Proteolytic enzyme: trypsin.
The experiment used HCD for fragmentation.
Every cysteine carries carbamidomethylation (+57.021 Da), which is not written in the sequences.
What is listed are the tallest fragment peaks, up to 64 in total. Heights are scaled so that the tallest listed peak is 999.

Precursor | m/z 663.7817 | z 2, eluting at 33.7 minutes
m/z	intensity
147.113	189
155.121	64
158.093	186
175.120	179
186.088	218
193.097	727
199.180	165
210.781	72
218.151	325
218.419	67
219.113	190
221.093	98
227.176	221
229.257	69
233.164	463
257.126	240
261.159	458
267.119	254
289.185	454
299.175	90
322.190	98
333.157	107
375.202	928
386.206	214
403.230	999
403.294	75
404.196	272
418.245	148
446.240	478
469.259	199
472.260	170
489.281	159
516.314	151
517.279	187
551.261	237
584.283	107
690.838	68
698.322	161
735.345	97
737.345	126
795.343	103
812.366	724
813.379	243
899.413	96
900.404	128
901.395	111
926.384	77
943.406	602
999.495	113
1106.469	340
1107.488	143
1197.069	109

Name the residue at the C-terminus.
It is arginine (R).

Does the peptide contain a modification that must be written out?
No reportable modification.

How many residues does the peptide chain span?
10 residues.

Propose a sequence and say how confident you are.
GYYMNNDFFR (0.99)

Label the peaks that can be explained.
158.093 -> y_1-NH3 | 175.120 -> y_1 | 193.097 -> a_2 | 221.093 -> b_2 | 322.190 -> y_2 | 469.259 -> y_3 | 584.283 -> y_4 | 698.322 -> y_5 | 795.343 -> y_6-NH3 | 812.366 -> y_6 | 813.379 -> y_6 isotope | 926.384 -> y_7-NH3 | 943.406 -> y_7 | 1106.469 -> y_8 | 1107.488 -> y_8 isotope